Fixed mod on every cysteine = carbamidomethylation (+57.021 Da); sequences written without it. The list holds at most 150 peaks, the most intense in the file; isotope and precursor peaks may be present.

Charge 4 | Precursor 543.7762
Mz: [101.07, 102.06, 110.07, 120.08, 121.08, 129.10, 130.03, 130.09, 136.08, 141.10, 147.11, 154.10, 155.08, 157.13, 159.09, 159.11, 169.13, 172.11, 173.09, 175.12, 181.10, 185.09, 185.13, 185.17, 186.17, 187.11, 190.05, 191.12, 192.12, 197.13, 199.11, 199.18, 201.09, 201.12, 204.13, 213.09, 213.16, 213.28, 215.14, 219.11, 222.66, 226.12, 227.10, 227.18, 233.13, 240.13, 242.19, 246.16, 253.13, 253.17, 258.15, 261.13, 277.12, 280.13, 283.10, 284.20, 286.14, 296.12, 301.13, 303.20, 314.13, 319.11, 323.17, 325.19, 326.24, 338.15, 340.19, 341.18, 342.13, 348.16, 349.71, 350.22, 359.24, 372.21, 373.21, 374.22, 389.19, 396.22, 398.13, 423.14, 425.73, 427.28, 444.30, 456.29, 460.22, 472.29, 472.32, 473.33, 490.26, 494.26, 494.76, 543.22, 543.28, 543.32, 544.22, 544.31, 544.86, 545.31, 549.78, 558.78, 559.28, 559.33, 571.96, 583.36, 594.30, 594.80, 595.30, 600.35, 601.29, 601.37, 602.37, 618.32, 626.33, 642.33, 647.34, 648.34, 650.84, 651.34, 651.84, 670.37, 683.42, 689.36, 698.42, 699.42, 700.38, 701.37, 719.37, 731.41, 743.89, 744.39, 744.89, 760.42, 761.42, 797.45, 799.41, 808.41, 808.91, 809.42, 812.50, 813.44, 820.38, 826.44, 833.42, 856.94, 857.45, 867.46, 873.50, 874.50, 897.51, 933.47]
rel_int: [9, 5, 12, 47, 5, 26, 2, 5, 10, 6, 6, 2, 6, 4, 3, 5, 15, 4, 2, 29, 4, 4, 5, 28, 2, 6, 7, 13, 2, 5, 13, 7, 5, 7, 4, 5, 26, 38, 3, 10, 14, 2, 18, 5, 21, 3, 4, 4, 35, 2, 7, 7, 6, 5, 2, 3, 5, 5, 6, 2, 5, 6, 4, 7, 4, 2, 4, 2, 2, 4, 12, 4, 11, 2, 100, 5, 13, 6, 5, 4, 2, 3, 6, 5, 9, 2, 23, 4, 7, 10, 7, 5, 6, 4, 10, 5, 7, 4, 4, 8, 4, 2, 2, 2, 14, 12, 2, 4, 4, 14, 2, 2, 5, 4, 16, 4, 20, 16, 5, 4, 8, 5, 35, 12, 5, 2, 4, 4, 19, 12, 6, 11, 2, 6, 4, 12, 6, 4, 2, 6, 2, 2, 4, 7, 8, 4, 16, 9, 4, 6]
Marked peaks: 175.12 [y1 +R] | 444.30 [y3 +LR] | 222.66 [y3^2+] | 559.33 [y4 +D] | 425.73 [y6^2+ +YQ] | 494.26 [y7^2+ +H] | 558.78 [y8^2+ +E] | 594.30 [y9^2+ +A] | 650.84 [y10^2+ +L] | 700.38 [y11^2+ +V] | 743.89 [y12^2+ +S] | 808.41 [y13^2+ +E] | 856.94 [y14^2+ +P] | 261.13 [b2 +M(+15.99)L] | 389.19 [b3 +Q] | 460.22 [b4 +A] | 427.28 [y3-NH3] | 670.37 [y5-NH3] | 833.42 [y6-NH3] | 549.78 [y8-H2O^2+] | 642.33 [y10-NH3^2+] | 799.41 [y13-H2O^2+] | 197.13 [b2-CH4SO] | 325.19 [b3-CH4SO] | 396.22 [b4-CH4SO] | 233.13 [a2] | 284.20 [int VLA] | 296.12 [int PES-H2O] | 314.13 [int PES] | 338.15 [int AEH] | 544.22 [int HYQD] | 101.07 [Q immonium] | 102.06 [E immonium] | 110.07 [H immonium] | 136.08 [Y immonium] | 494.76 [y7^2+ isotope] | 559.28 [y8^2+ isotope] | 594.80 [y9^2+ isotope] | 595.30 [y9^2+ 2nd isotope] | 651.34 [y10^2+ isotope] | 651.84 [y10^2+ 2nd isotope] | 744.39 [y12^2+ isotope] | 744.89 [y12^2+ 2nd isotope] | 808.91 [y13^2+ isotope] | 809.42 [y13^2+ 2nd isotope]
Peptide candidates: {"M(+15.99)LQAPESVLAEHYQDLRR": 0.99}
Modified residues: oxidation on M1; Elemental formula: C93H150N28O30S; Calculated mass: 2171.0793 Da; Bond coverage: 14 of 17; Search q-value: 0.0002; Taxon: Homo sapiens; Order taken from the database: M1-L2, Y13-Q14, L16-R17
Probable second peptide in the scan: IKFDQSVDPEIIAR [z=3] - 242.19 [b2] | 246.16 [y2] | 359.24 [y3] | 472.32 [y4] | 601.37 [y5] | 698.42 [y6] | 719.37 [b6] | 813.44 [y7] | 933.47 [b8]

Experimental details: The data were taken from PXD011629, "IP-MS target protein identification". Recorded for this sample: material: SDS-PAGE gel band of immunoprecipitate; treatment: immunoprecipitation with monoclonal antibody; extract: antibody pull-down, in-gel digest. Digestion: trypsin. Fragmentation method: HCD.